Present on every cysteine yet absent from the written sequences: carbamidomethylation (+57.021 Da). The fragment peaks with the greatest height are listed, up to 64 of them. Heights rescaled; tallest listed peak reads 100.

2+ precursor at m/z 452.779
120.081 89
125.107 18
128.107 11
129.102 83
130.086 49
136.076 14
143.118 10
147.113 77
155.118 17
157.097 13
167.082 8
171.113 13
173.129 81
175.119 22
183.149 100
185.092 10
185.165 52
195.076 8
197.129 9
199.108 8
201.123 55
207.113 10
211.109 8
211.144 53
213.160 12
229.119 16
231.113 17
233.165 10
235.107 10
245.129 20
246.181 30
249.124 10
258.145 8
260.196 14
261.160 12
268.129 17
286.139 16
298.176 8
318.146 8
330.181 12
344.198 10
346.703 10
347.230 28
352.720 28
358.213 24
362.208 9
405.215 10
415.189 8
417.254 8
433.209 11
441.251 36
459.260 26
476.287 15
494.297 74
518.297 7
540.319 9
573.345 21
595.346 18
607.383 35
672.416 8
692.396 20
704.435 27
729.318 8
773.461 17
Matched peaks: 120.081: immonium F; 129.102: y1-H2O; 130.086: y1-NH3; 147.113: y1; 157.097: int(SP-CO); 167.082: int(SP-H2O); 173.129: a2; 183.149: int(PI-CO); 185.092: int(SP); 201.123: b2; 211.144: int(PI); 231.113: int(FT-H2O); 233.165: int(IF-CO); 246.181: y2; 249.124: int(FT); 261.160: int(IF); 298.176: b3; 344.198: int(IFT-H2O); 347.230: y3; 352.720: y6++; 358.213: int(PIF); 362.208: int(IFT); 459.260: int(PIFT); 476.287: y4-H2O; 494.297: y4; 540.319: b5-H2O; 607.383: y5; 704.435: y6; 773.461: y7-H2O
Putative peptide: LSPIFTVK (prob. 0.99)
Chemical formula: C44H73N9O11 | Calculated monoisotopic mass: 903.5430 Da | Intensity explained: 67% | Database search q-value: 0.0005 | Protein's organism: Treponema denticola | Order not shown by the fragments: L1-S2

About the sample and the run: The sample comes from Treponema denticola ATCC 35405. Sample details: strain: ATCC 35405. Enzymatic digestion was performed using trypsin. MS used: Q Exactive.